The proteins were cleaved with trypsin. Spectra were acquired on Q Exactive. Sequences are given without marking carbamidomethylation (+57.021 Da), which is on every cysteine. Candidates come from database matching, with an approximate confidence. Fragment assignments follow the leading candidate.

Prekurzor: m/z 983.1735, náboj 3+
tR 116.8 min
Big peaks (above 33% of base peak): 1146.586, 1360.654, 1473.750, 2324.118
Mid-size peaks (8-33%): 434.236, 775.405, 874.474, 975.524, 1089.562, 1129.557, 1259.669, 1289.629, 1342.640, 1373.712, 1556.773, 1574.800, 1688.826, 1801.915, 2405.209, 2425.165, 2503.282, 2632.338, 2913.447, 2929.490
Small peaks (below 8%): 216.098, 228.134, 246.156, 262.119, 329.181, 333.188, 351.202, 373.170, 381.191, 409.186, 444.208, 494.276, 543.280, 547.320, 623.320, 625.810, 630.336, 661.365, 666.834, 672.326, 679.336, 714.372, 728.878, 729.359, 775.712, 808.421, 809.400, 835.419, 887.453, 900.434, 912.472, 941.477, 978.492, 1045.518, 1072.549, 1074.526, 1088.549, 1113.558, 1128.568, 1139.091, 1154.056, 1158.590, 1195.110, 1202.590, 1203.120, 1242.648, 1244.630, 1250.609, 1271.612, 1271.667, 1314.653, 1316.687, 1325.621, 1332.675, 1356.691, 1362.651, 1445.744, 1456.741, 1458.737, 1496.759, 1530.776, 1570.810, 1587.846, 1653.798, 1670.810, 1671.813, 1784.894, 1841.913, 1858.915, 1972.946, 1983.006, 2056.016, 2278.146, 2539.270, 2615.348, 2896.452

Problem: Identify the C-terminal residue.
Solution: Arginine (R)

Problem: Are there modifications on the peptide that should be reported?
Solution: No, none.

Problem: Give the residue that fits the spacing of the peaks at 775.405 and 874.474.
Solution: The spacing of 99.069 matches valine (V), whose residue mass is 99.068.

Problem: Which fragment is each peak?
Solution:
- 246.156: y2 +AR
- 333.188: y3 +S
- 434.236: y4 +T
- 547.320: y5 +L
- 661.365: y6 +N
- 775.405: y7 +N
- 874.474: y8 +V
- 975.524: y9 +T
- 1089.562: y10 +N
- 1146.586: y11 +G
- 1259.669: y12 +L
- 630.336: y12^2
- 1373.712: y13 +N
- 1587.846: y15 +IT
- 1139.091: y21^2
- 2405.209: y22 +Q
- 1203.120: y22^2
- 2632.338: y25 +GAV
- 1316.687: y25^2
- 373.170: b4
- 444.208: b5 +A
- 543.280: b6 +V
- 941.477: b9 +QNR
- 1088.549: b10 +F
- 1202.590: b11 +N
- 1289.629: b12 +S
- 1360.654: b13 +A
- 1473.750: b14 +I
- 1574.800: b15 +T
- 1688.826: b16 +N
- 1801.915: b17 +L
- 1858.915: b18 +G
- 2615.348: b25
- 1072.549: y10-NH3
- 1128.568: y11-H2O
- 1129.557: y11-NH3
- 1242.648: y12-NH3
- 1356.691: y13-NH3
- 728.878: y14-H2O^2
- 729.359: y14-NH3^2
- 1570.810: y15-NH3
- 1271.612: b12-H2O
- 1342.640: b13-H2O
- 672.326: b13-NH3^2
- 1456.741: b14-NH3
- 1556.773: b15-H2O
- 1670.810: b16-H2O
- 1671.813: b16-NH3
- 1784.894: b17-NH3
- 1841.913: b18-NH3
- 978.492: b19-NH3^2
- 2056.016: b20-H2O
- 1445.744: a14
- 216.098: int(TN)
- 228.134: int(VQ)
- 262.119: int(FN)
- 329.181: int(ITN)

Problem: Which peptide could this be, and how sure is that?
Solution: SDLGAVQNRFNSAITNLGNTVNNLTSAR [0.99]

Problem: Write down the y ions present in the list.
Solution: y2, y3, y4, y5, y6, y7, y8, y9, y10, y11, y12, y13, y15, y21, y22 and y25.

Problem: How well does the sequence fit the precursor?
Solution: Computed m/z 983.1709, giving +2.7 ppm error.